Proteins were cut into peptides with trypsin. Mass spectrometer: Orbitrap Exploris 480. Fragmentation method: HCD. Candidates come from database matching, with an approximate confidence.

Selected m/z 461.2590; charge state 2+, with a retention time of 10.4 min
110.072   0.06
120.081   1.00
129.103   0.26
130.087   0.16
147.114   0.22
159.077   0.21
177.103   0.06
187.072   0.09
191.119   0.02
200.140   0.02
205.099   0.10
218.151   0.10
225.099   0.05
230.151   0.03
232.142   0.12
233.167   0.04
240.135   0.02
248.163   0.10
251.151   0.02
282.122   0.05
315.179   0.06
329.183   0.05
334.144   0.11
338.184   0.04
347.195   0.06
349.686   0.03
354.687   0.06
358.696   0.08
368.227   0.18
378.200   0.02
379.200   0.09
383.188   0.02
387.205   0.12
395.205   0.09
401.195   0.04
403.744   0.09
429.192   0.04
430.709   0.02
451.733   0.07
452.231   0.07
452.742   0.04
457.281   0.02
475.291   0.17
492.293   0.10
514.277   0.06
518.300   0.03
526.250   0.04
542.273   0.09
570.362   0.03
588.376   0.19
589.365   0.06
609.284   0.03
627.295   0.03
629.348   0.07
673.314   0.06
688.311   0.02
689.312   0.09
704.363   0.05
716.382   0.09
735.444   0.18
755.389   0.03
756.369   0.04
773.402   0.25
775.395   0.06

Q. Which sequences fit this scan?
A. DAFIKEAK, very high, 99%

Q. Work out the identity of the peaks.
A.
- 120.081: Imm-F
- 129.103: y1-H2O
- 147.114: y1
- 159.077: a2
- 588.376: y5
- 368.227: y6++
- 735.444: y6
- 475.291: y4
- 130.087: y1-NH3
- 334.144: b3
- 218.151: y2
- 187.072: b2
- 379.200: b7-H2O++
- 403.744: y7++
- 347.195: y3
- 775.395: b7
- 704.363: b6
- 329.183: y3-H2O
- 452.742: prec-NH3++
- 518.300: internal FIKE
- 570.362: y5-H2O
- 457.281: y4-H2O
- 200.140: y2-H2O
Probable second peptide in the scan: FGSHLMTK (2+, m/z 460.74): b2 205.099, y2 248.163, b4 429.192, b5 542.273, y5 629.348, b6 673.314, y6 716.382, y7 773.402